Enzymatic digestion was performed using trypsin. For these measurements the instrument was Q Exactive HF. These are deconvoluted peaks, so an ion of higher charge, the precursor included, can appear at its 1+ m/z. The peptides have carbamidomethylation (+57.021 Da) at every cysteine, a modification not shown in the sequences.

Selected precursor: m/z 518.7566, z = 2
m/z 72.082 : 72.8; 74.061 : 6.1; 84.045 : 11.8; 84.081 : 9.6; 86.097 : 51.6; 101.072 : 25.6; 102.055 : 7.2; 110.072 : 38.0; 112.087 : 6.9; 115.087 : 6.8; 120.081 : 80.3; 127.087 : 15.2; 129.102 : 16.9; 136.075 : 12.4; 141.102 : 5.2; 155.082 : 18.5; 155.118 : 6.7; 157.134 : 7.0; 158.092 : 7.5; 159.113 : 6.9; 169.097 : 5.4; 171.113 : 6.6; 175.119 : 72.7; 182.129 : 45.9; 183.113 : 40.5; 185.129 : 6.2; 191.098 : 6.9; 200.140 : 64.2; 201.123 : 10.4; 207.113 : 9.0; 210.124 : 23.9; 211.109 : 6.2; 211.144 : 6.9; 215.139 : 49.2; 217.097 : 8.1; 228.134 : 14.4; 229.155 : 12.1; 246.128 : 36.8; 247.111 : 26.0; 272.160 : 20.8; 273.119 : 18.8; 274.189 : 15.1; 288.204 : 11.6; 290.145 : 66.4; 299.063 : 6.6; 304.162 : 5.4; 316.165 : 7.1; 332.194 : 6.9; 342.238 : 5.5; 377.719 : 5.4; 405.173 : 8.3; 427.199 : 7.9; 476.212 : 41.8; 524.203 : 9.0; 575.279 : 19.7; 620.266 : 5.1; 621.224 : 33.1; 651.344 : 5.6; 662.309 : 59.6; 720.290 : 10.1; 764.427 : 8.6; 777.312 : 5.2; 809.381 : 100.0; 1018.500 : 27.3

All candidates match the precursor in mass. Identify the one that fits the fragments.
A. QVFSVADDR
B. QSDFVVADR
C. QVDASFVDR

Pick A, QVFSVADDR.

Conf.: 0.99
Explained peaks:
V immonium 72.08
Q-17 immonium 84.05
a1 101.07
R-17 immonium 112.09
F immonium 120.08
y1-17 158.09
internal VA 171.11
y1 175.12
a2 200.14
b2-18 210.12
b2-17 211.11
b2 228.13
y2-17 273.12
y2 290.15
y3 405.17
y4 476.21
y5 575.28
y6 662.31
y7 809.38